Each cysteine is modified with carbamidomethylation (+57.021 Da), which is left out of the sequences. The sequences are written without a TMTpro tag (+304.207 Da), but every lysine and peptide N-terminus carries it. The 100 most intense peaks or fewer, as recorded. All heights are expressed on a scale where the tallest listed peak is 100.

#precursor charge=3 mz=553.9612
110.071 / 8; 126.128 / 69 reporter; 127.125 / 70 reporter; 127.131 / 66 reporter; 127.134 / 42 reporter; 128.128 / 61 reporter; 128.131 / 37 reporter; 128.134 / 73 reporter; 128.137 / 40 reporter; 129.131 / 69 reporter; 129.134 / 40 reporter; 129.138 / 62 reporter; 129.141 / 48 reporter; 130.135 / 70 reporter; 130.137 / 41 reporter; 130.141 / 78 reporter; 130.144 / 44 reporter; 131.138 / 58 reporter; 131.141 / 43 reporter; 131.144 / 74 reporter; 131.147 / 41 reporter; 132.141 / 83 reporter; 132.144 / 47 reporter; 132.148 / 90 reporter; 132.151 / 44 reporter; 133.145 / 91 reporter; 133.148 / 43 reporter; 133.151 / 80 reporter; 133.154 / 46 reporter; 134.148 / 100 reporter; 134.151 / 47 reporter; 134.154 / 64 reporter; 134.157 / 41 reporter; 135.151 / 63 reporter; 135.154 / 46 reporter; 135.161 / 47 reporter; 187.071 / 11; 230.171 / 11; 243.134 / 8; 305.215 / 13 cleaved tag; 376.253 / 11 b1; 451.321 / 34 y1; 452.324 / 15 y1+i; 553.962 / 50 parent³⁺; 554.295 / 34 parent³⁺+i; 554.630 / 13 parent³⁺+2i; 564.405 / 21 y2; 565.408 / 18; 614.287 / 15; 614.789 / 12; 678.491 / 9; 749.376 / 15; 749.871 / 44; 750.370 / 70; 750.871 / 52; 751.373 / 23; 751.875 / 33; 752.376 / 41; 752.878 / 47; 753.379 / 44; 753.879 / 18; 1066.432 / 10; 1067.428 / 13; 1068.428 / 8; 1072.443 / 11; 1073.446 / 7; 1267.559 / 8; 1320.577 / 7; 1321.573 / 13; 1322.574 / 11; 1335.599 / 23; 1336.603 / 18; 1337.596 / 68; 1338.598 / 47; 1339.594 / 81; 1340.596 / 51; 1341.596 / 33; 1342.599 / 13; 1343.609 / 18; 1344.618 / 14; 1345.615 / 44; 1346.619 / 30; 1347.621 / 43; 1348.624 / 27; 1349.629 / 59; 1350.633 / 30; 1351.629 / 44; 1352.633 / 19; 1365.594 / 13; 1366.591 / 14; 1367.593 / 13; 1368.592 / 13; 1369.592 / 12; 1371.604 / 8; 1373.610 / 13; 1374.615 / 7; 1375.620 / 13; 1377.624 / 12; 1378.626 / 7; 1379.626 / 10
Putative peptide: AMMYSGELK plus a sodium ion in place of a proton (+21.982 Da), site not determined [0.40]

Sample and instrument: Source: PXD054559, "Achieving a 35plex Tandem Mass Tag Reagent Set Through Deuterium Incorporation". Sample origin: Homo sapiens. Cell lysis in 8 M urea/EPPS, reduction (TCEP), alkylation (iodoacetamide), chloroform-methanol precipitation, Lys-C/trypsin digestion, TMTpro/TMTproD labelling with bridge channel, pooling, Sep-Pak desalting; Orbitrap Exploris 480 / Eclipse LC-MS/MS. Experimental condition: material: cells. Digestion enzyme: trypsin. Fragmented by HCD.